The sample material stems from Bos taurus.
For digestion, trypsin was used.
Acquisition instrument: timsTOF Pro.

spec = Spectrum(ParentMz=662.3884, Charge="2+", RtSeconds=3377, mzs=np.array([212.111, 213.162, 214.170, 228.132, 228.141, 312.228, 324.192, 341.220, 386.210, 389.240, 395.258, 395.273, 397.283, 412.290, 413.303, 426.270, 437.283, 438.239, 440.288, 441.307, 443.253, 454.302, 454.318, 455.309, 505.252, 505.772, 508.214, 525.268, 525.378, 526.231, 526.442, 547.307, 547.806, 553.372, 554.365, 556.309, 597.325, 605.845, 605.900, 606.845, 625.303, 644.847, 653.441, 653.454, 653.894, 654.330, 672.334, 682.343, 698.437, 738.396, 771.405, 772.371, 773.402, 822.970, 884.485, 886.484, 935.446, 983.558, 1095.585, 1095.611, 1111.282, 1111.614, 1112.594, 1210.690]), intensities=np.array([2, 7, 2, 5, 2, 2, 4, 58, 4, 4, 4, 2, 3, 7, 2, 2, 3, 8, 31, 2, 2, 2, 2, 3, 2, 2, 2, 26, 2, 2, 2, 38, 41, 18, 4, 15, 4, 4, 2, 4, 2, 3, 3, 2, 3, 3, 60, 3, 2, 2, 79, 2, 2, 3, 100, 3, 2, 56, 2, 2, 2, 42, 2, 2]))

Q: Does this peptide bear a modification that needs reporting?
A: None to report.

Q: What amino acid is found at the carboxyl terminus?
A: Lysine, i.e. K.

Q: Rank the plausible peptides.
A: IVQVIVFSYGAK
Reliability: secure

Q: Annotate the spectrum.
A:
y4	438.239
y5	525.268
y6	672.334
y7	771.405
y7++	386.210
y8	884.485
y9	983.558
y10	1111.614
y10++	556.309
y11	1210.690
y11++	605.845
b2	213.162
b3	341.220
b4	440.288
b5	553.372
y6-H2O	654.330
y10-H2O++	547.307
y10-NH3++	547.806
y11-NH3++	597.325
b3-NH3	324.192
a4	412.290
a5	525.378
int. VIV	312.228

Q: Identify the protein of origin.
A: Long-chain-fatty-acid--CoA ligase (ACSL5, A0AAA9U1A1), residues 347 to 358.